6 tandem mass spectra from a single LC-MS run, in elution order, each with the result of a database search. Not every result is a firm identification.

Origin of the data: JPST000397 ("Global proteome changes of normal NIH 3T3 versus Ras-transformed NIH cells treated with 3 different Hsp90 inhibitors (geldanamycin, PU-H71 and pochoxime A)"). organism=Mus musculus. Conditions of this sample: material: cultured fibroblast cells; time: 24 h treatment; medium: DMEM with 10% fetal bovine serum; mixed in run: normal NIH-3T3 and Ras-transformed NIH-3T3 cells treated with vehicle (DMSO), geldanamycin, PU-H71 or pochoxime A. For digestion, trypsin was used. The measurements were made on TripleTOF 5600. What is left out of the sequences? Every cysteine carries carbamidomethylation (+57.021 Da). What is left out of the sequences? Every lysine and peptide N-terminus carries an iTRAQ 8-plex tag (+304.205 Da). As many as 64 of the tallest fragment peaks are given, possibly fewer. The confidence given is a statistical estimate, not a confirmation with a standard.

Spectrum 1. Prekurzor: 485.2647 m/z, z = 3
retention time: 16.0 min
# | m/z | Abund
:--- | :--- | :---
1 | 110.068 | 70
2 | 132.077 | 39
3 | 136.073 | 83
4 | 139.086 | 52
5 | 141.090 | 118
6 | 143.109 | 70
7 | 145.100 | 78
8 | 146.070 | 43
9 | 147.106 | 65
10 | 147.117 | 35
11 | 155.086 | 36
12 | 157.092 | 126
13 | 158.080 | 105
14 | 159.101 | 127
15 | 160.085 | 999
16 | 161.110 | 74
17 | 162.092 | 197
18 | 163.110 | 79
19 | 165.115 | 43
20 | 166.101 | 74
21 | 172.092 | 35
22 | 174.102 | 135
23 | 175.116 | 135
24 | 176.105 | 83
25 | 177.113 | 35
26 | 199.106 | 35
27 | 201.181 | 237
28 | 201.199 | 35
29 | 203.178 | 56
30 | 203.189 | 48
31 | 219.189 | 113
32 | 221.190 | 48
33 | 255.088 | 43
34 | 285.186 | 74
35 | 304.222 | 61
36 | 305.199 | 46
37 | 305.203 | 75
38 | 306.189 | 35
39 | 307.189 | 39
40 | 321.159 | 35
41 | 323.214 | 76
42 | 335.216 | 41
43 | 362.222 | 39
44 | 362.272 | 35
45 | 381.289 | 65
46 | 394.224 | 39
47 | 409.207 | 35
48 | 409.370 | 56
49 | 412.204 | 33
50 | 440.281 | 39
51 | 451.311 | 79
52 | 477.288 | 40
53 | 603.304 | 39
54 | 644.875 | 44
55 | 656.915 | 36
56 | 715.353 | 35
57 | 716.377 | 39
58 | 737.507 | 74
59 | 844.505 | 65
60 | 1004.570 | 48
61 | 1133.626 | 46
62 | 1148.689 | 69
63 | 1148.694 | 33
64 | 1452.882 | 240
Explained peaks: no assignments
Hits: none found

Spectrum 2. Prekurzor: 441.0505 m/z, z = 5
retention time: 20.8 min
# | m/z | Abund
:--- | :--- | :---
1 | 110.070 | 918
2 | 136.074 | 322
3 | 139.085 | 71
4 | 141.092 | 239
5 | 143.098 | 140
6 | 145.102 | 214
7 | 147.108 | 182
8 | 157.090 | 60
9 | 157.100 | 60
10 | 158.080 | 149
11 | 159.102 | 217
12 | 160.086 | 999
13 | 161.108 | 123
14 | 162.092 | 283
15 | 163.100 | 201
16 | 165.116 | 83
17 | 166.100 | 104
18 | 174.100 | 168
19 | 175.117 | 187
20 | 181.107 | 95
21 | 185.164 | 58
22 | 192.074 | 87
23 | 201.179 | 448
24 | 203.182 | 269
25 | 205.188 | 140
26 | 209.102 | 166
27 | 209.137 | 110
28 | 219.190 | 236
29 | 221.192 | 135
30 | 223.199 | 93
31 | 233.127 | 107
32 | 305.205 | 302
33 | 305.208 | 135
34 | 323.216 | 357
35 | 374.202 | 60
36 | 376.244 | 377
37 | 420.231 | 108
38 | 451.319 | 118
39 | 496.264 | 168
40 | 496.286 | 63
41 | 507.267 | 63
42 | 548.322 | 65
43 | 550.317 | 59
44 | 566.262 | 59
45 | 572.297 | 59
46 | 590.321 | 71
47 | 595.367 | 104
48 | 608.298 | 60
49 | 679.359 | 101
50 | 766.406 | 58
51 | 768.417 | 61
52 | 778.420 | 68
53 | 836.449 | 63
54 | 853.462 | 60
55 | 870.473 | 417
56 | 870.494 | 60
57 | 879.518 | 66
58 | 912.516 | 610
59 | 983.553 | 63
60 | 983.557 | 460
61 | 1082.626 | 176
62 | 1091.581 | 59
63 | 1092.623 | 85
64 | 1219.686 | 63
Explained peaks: no assignments
Hits: not identified

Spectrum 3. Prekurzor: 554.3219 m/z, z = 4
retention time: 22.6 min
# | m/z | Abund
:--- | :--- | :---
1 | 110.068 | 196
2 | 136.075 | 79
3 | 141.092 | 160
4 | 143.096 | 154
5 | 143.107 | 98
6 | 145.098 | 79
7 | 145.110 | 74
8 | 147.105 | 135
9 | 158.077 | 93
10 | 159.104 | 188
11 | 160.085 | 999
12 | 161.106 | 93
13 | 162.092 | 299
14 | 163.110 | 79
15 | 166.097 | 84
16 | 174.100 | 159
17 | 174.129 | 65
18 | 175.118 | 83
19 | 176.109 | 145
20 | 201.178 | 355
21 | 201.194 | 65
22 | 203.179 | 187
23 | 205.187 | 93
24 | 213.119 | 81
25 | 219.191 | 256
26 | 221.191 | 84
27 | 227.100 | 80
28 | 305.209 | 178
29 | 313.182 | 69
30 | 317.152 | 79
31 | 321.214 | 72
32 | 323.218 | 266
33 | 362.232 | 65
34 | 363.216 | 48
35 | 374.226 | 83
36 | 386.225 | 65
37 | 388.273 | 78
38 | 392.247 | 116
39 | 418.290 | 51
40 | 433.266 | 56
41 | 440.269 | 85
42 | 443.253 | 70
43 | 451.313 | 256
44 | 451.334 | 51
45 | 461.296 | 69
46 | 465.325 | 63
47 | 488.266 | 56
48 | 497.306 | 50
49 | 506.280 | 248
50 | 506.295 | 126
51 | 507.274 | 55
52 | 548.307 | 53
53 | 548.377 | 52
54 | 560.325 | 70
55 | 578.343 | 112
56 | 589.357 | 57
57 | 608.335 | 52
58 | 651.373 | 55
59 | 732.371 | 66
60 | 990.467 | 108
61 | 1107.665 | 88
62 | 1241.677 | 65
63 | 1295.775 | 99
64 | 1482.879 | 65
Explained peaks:
451.313	y1
305.209	tag ion
506.295	b2
392.247	b1
990.467	b6
732.371	b4
1482.879	y7
488.266	b2-H2O
608.335	y10+++
Hits:
1. SNPEEEVELKK [60%]

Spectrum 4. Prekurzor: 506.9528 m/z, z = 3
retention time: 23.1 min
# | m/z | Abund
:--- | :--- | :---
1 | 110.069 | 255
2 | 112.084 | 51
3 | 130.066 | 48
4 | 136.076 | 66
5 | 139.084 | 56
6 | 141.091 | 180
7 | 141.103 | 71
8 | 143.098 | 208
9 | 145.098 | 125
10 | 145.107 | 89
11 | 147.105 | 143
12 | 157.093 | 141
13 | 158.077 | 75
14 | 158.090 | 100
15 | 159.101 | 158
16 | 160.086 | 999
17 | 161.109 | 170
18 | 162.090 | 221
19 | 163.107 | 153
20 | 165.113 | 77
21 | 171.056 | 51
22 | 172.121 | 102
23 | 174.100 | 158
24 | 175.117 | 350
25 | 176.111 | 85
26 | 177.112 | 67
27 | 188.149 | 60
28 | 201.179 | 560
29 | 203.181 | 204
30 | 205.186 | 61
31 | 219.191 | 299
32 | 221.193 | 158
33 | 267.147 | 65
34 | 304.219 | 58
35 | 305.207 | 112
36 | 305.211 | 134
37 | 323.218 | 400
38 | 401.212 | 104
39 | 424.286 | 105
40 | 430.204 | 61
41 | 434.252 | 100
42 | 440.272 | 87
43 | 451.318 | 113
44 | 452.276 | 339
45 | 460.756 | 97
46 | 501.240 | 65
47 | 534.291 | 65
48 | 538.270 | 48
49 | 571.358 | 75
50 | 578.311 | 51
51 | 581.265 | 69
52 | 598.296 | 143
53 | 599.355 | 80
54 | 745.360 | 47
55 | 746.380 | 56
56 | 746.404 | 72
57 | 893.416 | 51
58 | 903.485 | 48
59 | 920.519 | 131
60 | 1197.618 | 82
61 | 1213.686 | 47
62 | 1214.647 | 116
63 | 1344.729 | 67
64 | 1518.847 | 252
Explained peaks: no assignments
Hits: no confident match

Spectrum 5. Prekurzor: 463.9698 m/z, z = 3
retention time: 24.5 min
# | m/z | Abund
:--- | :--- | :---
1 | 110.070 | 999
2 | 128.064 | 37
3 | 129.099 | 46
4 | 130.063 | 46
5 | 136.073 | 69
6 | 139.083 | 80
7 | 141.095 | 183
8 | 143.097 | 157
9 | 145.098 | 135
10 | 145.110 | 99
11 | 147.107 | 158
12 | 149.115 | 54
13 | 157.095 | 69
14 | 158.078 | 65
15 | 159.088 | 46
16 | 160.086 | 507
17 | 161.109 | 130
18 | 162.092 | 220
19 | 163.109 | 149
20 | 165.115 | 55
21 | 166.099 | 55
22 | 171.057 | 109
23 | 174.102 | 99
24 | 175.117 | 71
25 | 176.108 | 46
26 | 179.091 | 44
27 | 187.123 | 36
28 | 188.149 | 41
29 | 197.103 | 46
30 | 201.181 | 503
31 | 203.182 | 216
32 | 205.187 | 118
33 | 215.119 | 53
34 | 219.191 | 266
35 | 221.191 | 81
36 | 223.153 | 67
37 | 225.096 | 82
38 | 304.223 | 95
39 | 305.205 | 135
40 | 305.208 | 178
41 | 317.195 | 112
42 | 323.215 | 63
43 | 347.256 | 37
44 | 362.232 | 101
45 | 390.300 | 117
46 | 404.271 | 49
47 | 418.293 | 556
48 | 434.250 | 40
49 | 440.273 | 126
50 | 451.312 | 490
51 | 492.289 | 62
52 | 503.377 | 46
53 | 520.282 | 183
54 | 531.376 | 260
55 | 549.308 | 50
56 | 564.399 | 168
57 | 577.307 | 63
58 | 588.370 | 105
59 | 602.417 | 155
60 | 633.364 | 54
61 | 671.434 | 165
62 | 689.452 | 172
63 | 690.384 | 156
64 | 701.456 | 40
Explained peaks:
110.070	imm. H
418.293	b1
451.312	y1
531.376	b2
305.208	tag ion
689.452	b4
564.399	y2
671.434	b4-H2O
602.417	b3
390.300	a1
503.377	a2
701.456	y3
Hits:
1. LLASHLK [85%]

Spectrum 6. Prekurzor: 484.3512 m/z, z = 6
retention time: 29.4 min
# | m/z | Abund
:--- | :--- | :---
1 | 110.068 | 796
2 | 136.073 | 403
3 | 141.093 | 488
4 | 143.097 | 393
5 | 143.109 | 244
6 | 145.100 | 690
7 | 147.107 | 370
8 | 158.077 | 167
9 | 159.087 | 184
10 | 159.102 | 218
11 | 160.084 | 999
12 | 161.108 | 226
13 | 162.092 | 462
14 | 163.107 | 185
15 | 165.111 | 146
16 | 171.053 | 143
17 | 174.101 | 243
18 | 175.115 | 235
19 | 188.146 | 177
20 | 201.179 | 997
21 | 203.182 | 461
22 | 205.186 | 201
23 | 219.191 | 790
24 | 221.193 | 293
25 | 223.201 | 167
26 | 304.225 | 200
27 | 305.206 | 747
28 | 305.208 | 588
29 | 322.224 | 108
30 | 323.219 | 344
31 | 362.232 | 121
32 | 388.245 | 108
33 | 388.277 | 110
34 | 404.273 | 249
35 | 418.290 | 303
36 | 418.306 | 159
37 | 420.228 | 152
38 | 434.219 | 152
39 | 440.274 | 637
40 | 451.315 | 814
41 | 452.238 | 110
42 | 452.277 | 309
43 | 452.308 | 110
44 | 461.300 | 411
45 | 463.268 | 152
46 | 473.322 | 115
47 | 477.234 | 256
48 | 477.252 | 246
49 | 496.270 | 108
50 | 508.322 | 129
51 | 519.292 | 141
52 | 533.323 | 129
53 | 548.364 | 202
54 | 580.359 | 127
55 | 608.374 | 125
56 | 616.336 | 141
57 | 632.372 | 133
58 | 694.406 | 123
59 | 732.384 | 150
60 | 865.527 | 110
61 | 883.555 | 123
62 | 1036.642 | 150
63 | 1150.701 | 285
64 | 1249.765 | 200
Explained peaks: no assignments
Hits: unassigned